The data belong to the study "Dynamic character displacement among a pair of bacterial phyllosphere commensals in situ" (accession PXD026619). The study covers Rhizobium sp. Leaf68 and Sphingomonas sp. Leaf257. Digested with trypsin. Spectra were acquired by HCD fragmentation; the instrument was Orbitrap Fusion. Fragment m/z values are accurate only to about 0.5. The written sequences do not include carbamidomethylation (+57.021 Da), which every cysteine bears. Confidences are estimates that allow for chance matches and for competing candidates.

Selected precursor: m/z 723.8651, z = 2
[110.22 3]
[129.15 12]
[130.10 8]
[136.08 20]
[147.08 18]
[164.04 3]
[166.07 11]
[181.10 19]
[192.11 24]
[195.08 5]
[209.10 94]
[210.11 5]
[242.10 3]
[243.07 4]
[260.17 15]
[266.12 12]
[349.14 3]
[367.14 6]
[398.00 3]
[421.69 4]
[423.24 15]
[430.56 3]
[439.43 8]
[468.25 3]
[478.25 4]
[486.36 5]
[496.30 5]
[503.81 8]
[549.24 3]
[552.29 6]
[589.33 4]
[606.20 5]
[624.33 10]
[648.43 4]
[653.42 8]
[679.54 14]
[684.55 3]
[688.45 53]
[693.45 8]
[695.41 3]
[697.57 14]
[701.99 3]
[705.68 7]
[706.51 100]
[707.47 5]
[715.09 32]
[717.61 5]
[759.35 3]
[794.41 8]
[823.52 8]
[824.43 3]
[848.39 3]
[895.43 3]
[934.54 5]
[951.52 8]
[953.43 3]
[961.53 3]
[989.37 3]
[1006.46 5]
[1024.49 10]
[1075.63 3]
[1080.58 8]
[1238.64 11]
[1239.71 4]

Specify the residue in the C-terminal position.
K, lysine.

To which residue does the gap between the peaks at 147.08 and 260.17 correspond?
That is a gap of 113.09, so it matches leucine or isoleucine (L/I) (residue mass 113.08).

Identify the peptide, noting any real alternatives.
  AHGTEQVATEYLK - secure, 99%

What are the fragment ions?
110.22  H immonium
129.15  y1-H2O
136.08  Y immonium
147.08  y1
181.10  a2
192.11  b2-NH3
209.10  b2
242.10  y2-H2O
260.17  y2
266.12  b3
349.14  b4-H2O
367.14  b4
423.24  y3
468.25  a5
478.25  b5-H2O
496.30  b5
503.81  b10-H2O++
552.29  y4
606.20  b6-H2O
624.33  b6
653.42  y5
679.54  y12-H2O++
688.45  y12++
695.41  a7
715.09  prec-H2O++
794.41  b8
823.52  y7
824.43  y7 isotope
895.43  b9
934.54  y8-NH3
951.52  y8
1006.46  b10-H2O
1024.49  b10
1080.58  y9
1238.64  y11
1239.71  y11 isotope

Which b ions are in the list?
b2, b3, b4, b5, b6, b8, b9 and b10.